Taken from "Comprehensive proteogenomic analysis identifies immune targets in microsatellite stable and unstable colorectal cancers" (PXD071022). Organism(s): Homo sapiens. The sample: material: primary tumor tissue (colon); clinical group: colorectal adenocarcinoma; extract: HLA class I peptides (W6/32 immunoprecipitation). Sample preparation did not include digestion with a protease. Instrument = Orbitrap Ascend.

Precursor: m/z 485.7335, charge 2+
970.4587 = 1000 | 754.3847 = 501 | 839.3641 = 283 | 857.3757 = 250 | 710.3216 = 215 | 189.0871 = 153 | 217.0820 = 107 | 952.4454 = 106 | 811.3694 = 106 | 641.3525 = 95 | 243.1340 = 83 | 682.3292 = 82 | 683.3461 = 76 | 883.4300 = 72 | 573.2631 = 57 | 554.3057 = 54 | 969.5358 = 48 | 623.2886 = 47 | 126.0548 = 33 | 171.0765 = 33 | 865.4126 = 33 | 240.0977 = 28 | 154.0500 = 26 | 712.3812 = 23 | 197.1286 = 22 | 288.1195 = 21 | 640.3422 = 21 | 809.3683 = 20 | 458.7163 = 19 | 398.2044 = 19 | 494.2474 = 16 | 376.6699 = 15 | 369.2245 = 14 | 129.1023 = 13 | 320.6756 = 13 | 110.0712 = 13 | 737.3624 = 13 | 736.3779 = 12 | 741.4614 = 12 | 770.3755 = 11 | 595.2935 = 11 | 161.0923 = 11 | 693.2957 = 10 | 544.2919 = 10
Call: SEAERHEL
Match confidence: high
Precursor mass error: +0.9 ppm | Bonds covered: 7 of 7 | Stretches of unproven order: none
Annotation: imm(H) at 110.0712, a2 at 189.0871, b2 at 217.0820, y2-H2O at 243.1340, b3 at 288.1195, y3 at 398.2044, int(AERH) at 494.2474, y4 at 554.3057, b5 at 573.2631, a6 at 682.3292, y5 at 683.3461, b6-NH3 at 693.2957, b6 at 710.3216, y6-H2O at 736.3779, y6-NH3 at 737.3624, y6 at 754.3847, a7 at 811.3694, b7 at 839.3641, y7-H2O at 865.4126, y7 at 883.4300, prec at 970.4587